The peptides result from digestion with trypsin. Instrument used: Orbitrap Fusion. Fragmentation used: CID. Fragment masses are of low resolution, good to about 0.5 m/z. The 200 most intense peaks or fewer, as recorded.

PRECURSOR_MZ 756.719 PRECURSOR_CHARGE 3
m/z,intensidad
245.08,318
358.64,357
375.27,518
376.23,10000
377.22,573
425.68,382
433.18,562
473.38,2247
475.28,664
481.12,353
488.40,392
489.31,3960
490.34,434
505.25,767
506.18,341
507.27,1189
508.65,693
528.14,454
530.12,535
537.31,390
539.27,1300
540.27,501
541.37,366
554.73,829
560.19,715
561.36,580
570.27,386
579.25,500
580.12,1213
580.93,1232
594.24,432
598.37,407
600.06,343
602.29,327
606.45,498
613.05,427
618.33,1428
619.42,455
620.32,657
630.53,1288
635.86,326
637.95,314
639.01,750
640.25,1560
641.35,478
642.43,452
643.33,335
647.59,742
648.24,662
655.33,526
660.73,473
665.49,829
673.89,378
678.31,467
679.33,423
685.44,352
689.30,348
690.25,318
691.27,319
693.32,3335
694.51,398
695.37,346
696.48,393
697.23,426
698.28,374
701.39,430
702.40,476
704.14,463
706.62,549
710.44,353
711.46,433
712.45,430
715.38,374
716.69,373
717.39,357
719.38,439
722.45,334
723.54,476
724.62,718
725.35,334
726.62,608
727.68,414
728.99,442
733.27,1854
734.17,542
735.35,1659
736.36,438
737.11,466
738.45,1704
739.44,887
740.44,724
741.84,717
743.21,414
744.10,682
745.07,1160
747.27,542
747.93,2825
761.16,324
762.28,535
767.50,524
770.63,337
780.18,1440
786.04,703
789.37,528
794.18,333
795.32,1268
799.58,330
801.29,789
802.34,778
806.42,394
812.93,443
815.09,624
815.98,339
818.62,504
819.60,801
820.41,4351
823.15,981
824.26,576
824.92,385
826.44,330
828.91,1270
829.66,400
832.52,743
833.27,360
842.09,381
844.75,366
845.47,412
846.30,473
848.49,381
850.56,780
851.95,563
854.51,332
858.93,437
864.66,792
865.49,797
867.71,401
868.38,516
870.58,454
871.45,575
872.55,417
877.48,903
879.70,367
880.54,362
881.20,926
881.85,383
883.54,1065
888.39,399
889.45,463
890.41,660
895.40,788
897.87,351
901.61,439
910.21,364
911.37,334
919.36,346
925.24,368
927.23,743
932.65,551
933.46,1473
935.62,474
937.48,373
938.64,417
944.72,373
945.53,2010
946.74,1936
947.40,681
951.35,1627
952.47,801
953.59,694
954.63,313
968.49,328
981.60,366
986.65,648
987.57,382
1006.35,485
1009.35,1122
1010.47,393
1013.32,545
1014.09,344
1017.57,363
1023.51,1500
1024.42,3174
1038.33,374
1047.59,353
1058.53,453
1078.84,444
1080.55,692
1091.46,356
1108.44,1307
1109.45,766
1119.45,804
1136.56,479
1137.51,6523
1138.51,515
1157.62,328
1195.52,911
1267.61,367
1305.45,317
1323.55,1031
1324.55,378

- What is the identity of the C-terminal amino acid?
  That is lysine (K).

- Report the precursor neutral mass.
  A neutral mass of 2267.135 Da follows from (m/z − 1.00728) × 3.

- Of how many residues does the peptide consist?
  Residues: 17.

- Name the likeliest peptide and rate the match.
  NQPDYYEVVSQPIDLMK[+229.1629]
Conf.: 99%

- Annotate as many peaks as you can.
  376.23 is y1; 507.27 is y2; 620.32 is y3; 735.35 is y4; 848.49 is y5; 945.53 is y6; 473.38 is y6^2+; 580.93 is y8^2+; 630.53 is y9^2+; 618.33 is b5; 1009.35 is b8; 1108.44 is b9; 554.73 is b9^2+; 1195.52 is b10; 1323.55 is b11; 489.31 is y2-H2O; 377.22 is y1 13C; 490.34 is y2-H2O 13C; 619.42 is b5 13C; 736.36 is y4 13C; 1010.47 is b8 13C; 1109.45 is b9 13C; 1324.55 is b11 13C

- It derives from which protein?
  Protein polybromo-1 (PBRM1, Q86U86), residues 80 to 96.

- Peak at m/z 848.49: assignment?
  The signal at m/z 848.49 is annotated y5: the last 5 residues (IDLMK), charge 1+.

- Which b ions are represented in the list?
  b5, b8, b9, b10 and b11.

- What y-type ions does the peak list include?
  y1, y2, y3, y4, y5, y6, y8 and y9.